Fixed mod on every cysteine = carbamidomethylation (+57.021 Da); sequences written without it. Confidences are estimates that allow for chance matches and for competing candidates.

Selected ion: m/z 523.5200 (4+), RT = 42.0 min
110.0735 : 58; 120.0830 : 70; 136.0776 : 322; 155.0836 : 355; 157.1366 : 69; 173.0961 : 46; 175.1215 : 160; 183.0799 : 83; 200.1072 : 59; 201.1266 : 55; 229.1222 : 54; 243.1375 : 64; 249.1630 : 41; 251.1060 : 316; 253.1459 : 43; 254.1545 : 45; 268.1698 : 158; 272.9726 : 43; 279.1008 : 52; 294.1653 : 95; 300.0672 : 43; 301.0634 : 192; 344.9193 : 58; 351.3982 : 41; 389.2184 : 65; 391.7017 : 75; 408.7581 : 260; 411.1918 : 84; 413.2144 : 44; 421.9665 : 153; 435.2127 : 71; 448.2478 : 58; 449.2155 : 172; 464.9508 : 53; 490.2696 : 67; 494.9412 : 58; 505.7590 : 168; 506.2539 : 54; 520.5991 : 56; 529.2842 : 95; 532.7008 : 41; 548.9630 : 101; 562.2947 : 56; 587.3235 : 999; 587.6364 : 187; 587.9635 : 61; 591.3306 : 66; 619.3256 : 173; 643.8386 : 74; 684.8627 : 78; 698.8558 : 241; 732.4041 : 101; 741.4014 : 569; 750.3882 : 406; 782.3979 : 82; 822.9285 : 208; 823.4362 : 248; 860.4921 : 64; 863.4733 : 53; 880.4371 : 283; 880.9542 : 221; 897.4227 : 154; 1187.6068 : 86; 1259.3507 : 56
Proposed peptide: EAIDYLTVEGHIYPTVDR
Estimated probability: 0.90
Also possible: none in contention
Elemental formula: C94H143N23O31; Theoretical neutral mass: 2090.0320 Da; Precursor error: +9.0 ppm; Share of listed intensity explained: 47%; Bond coverage: 7 of 17; Source protein: Replication protein A 30 kDa subunit (RPA4, Q13156); Location: 237-254; Precursor neutral mass: 2090.051 Da
Ions assigned:
H immonium: 110.0735
Y immonium: 136.0776
a2+: 173.0961
y1+: 175.1215
b2-H2O+: 183.0799
int(TV): 201.1266
int(ID): 229.1222
int(DY-CO): 251.1060
int(DY): 279.1008
y5++: 294.1653
y3+: 389.2184
b4-H2O+: 411.1918
y4+: 490.2696
y9++: 529.2842
y5+: 587.3235
y12-H2O++: 684.8627
y13-H2O++: 741.4014
y6+: 750.3882
y14-H2O++: 822.9285
y14-H2O++ isotope: 823.4362
y7+: 863.4733

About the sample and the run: Biological source: Homo sapiens. Digestion was done with trypsin. The fragmentation method was HCD.